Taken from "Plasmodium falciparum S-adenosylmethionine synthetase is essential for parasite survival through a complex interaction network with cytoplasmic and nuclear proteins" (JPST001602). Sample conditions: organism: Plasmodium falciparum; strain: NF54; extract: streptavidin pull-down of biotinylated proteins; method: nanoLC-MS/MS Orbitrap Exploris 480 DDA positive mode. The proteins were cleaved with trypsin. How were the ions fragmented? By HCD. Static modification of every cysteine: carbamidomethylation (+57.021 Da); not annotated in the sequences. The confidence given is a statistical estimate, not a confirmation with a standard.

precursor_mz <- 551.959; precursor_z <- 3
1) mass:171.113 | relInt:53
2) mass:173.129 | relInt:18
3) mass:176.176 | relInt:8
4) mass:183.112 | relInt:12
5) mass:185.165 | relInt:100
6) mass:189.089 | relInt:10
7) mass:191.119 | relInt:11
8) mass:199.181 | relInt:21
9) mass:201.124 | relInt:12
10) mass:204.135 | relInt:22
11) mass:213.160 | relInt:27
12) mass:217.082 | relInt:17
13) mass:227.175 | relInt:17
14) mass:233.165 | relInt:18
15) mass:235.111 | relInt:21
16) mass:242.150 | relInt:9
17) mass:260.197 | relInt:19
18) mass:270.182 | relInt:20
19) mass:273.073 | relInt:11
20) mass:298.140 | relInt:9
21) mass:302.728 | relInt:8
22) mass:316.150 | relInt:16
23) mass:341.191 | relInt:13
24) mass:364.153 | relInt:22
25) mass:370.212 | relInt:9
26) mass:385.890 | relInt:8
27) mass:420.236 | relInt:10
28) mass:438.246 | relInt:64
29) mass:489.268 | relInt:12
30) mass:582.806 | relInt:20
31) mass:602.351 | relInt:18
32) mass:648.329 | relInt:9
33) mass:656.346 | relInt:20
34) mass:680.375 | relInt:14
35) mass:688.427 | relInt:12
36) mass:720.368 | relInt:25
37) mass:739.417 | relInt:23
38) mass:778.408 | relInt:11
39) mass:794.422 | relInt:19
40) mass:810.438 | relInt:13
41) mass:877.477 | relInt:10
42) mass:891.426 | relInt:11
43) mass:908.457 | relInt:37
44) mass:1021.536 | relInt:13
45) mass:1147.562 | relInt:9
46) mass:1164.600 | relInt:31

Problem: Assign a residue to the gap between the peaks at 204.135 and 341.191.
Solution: Measured gap 137.056 versus residue mass 137.059: a match to histidine (H).

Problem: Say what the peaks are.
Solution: 171.113 b2+, 204.135 y2+, 270.182 b3+, 298.140 internal VTD-H2O, 316.150 internal VTD, 341.191 y3+, 364.153 internal TDF, 420.236 y4-H2O+, 438.246 y4+, 680.375 y6+, 794.422 y7+, 891.426 y8-NH3+, 908.457 y8+, 1021.536 y9+

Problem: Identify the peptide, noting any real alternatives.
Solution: GIVTDFLNNELPHGK 99%

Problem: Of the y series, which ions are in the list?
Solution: y2, y3, y4, y6, y7, y8 and y9.

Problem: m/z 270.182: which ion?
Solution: m/z 270.182 is identified as b3+, representing the first 3 residues (GIV), charge 1+.

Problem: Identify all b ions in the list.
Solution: b2 and b3.

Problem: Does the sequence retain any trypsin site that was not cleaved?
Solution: No site was missed.